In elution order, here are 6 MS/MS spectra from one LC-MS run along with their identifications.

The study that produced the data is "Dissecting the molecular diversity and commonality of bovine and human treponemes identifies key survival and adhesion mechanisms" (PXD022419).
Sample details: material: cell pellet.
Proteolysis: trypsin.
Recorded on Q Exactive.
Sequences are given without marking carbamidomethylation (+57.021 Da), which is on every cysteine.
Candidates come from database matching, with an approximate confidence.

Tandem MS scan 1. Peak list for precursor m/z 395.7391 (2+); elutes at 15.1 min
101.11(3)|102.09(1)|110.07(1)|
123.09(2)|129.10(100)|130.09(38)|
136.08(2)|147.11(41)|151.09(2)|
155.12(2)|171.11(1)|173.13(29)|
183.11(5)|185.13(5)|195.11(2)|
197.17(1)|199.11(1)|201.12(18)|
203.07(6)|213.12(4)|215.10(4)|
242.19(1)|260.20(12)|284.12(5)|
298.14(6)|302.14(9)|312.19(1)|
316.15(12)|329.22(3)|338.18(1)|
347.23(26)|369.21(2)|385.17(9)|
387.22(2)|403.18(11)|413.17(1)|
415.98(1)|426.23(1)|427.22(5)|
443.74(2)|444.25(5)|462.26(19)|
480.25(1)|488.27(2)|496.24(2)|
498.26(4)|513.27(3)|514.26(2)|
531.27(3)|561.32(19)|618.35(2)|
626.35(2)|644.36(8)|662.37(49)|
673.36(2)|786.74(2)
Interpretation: KTVDSLK
Probability correct: 99%
PTMs: none
Molecular formula: C34H63N9O12
Theoretical neutral mass: 789.4596 Da
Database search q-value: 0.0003
Observed mass: 789.464 Da
Fragment matches: 129.10 = y1-H2O | 662.37 = y6 | 147.11 = y1 | 130.09 = y1-NH3 | 173.13 = int. TV-CO | 347.23 = y3 | 462.26 = y4 | 561.32 = y5 | 201.12 = int. TV | 260.20 = y2 | 316.15 = int. TVD | 403.18 = int. TVDS | 302.14 = int. VDS | 644.36 = b6 | 203.07 = int. DS | 298.14 = int. TVD-H2O | 284.12 = int. VDS-H2O | 183.11 = int. TV-H2O | 444.25 = b4 | 427.22 = b4-NH3 | 213.12 = b2-NH3 | 215.10 = int. VD | 101.11 = a1 | 531.27 = b5 | 513.27 = b5-H2O | 329.22 = b3 | 626.35 = b6-H2O | 514.26 = b5-NH3 | 387.22 = prec-NH3 2+ | 242.19 = y2-H2O | 426.23 = b4-H2O | 312.19 = b3-NH3

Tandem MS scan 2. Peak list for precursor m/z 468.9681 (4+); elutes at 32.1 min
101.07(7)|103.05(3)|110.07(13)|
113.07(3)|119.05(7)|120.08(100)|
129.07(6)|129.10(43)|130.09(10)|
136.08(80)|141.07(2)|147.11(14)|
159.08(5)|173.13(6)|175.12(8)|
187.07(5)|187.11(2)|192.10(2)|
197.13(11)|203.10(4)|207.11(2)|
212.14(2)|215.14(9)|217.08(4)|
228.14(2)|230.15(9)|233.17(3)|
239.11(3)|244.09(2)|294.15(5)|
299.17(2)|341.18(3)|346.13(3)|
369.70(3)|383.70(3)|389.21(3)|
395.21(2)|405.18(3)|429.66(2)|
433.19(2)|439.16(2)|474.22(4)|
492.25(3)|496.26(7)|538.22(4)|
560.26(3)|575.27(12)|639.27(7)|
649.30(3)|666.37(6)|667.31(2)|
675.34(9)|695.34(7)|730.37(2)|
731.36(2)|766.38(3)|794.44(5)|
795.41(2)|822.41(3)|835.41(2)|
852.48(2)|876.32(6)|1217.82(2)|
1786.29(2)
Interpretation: KTHNEGVFSAYTDEM[Oxidation]K
Probability correct: 90%
PTMs: oxidation on M15
Molecular formula: C80H121N21O29S
Theoretical neutral mass: 1871.8360 Da
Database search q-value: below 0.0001
Observed mass: 1871.843 Da
Fragment matches: 120.08 = imm(F) | 136.08 = imm(Y) | 129.10 = y1-H2O | 147.11 = y1 | 110.07 = imm(H) | 575.27 = y5-CH4SO | 130.09 = y1-NH3 | 230.15 = b2 | 639.27 = y5 | 294.15 = y2 | 159.08 = int. SA | 187.07 = int. EG | 217.08 = int. TD | 538.22 = y4 | 474.22 = y4-CH4SO | 239.11 = int. TH | 649.30 = b6-H2O | 383.70 = b7 2+ | 346.13 = int. TDE | 405.18 = y3-H2O | 766.38 = b7 | 244.09 = int. NE | 667.31 = b6 | 141.07 = int. SA-H2O | 212.14 = b2-H2O

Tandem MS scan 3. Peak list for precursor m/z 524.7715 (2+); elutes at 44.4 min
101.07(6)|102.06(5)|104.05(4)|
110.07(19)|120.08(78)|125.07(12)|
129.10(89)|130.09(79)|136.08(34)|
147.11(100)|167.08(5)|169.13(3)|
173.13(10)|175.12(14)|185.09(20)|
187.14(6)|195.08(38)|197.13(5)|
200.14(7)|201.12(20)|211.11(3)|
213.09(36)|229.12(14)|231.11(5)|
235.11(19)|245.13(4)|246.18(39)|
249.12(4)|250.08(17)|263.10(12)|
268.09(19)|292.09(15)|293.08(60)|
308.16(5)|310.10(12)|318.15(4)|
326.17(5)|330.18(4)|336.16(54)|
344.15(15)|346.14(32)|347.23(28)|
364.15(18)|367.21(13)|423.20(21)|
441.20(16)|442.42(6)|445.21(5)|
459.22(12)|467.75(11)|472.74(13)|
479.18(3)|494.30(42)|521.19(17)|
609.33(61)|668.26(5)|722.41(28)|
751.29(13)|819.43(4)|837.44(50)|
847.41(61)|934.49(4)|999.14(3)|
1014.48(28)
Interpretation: NPDIDFTVK
Probability correct: 99%
PTMs: none
Molecular formula: C47H73N11O16
Theoretical neutral mass: 1047.5237 Da
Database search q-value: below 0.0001
Observed mass: 1047.528 Da
Fragment matches: 147.11 = y1 | 129.10 = y1-H2O | 130.09 = y1-NH3 | 120.08 = imm(F) | 609.33 = y5 | 837.44 = y7 | 494.30 = y4 | 246.18 = y2 | 195.08 = b2-NH3 | 213.09 = int. PD | 346.14 = int. DFT-H2O | 722.41 = y6 | 347.23 = y3 | 185.09 = int. PD-CO | 201.12 = int. TV | 235.11 = int. DF-CO | 364.15 = int. DFT | 441.20 = int. PDID | 344.15 = int. DID | 229.12 = int. DI | 310.10 = b3-NH3 | 263.10 = int. DF | 467.75 = y8 2+ | 173.13 = int. TV-CO | 326.17 = int. PDI | 231.11 = int. FT-H2O | 249.12 = int. FT | 819.43 = y7-H2O | 934.49 = y8

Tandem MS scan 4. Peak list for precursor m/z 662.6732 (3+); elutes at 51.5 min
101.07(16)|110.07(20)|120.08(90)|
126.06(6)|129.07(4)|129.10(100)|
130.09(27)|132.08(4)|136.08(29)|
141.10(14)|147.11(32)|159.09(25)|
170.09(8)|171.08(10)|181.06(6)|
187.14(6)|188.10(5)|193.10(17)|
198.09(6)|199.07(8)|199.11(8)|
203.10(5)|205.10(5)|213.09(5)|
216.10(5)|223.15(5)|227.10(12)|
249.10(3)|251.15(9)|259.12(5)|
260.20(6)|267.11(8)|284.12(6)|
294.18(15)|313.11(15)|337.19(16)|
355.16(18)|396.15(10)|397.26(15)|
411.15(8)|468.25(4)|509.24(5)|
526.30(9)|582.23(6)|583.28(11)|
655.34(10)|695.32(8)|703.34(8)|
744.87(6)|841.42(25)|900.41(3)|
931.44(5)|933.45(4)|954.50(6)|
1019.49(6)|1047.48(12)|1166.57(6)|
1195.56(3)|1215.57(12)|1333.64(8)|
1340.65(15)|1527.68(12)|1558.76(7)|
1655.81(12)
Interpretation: GYKPEQLDTLWEEHLK
Probability correct: 99%
PTMs: none
Molecular formula: C91H136N22O28
Theoretical neutral mass: 1984.9894 Da
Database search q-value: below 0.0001
Observed mass: 1984.998 Da
Fragment matches: 129.10 = y1-H2O | 147.11 = y1 | 136.08 = imm(Y) | 130.09 = y1-NH3 | 159.09 = imm(W) | 841.42 = y6 | 110.07 = imm(H) | 355.16 = int. PEQ | 193.10 = a2 | 101.07 = imm(Q) | 397.26 = y3 | 396.15 = int. EEH | 655.34 = y5 | 526.30 = y4 | 703.34 = b6 | 260.20 = y2 | 954.50 = y7 | 582.23 = int. WEEH | 509.24 = int. EEHL | 931.44 = b8 | 468.25 = int. PEQL

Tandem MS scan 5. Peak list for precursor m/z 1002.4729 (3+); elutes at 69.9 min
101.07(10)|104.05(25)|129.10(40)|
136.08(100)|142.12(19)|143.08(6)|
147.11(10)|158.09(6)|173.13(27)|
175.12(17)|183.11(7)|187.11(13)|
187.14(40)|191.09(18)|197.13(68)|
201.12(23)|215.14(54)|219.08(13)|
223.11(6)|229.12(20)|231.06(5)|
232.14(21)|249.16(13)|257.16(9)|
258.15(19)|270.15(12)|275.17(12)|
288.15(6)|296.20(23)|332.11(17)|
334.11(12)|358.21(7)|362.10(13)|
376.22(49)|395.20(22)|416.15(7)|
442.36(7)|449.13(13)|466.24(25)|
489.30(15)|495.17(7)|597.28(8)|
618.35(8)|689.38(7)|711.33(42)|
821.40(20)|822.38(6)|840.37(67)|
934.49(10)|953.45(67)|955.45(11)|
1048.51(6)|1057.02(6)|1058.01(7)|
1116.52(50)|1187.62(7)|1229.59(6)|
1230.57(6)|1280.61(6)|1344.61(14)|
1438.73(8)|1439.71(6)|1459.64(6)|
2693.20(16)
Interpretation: ITVSMDDMSSGAMQINHAVQEAAEITQK
Probability correct: 90%
PTMs: none
Molecular formula: C123H205N35O46S3
Theoretical neutral mass: 3004.3940 Da
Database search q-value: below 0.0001
Observed mass: 3004.397 Da
Fragment matches: 197.13 = b2-H2O | 215.14 = b2 | 376.22 = y3 | 129.10 = y1-H2O | 187.14 = a2 | 104.05 = imm(M) | 296.20 = b3-H2O | 258.15 = y2-NH3 | 489.30 = y4 | 362.10 = int. MDD | 449.13 = int. SMDD | 275.17 = y2 | 270.15 = int. TVS-H2O | 334.11 = int. SMD | 101.07 = imm(Q) | 147.11 = y1 | 257.16 = y2-H2O | 1438.73 = y13 | 618.35 = y5 | 1187.62 = y11 | 689.38 = y6 | 358.21 = y3-H2O | 288.15 = int. TVS | 1057.02 = y20 2+ | 1048.51 = y20-NH3 2+
Further peaks fit a co-eluting peptide: IDSYDKVLGTGMYTDDLYLENMAYGR, 3+, precursor 1001.80. Ions: 175.12 = y1 | 229.12 = b2 | 232.14 = y2 | 395.20 = y3 | 466.24 = y4 | 597.28 = y5 | 711.33 = y6 | 821.40 = b7 | 840.37 = y7 | 934.49 = b8 | 953.45 = y8 | 1229.59 = y10

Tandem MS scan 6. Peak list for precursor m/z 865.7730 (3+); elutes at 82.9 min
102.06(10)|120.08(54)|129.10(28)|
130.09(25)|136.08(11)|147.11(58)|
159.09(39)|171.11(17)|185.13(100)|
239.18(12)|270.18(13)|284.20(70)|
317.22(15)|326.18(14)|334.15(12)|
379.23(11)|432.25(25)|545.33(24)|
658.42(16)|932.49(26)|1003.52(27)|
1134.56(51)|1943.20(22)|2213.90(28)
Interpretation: IAVVFWSGTGNTEVMANCILDGLK
Probability correct: 90%
PTMs: only the fixed ones
Molecular formula: C115H183N29O35S2
Theoretical neutral mass: 2594.2873 Da
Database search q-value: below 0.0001
Observed mass: 2594.297 Da
Fragment matches: 185.13 = b2 | 284.20 = b3 | 147.11 = y1 | 120.08 = imm(F) | 1134.56 = y10 | 159.09 = imm(W) | 129.10 = y1-H2O | 1003.52 = y9 | 932.49 = y8 | 432.25 = y4 | 130.09 = y1-NH3 | 545.33 = y5 | 171.11 = int. AV | 658.42 = y6 | 317.22 = y3 | 270.18 = int. AVV | 102.06 = imm(E)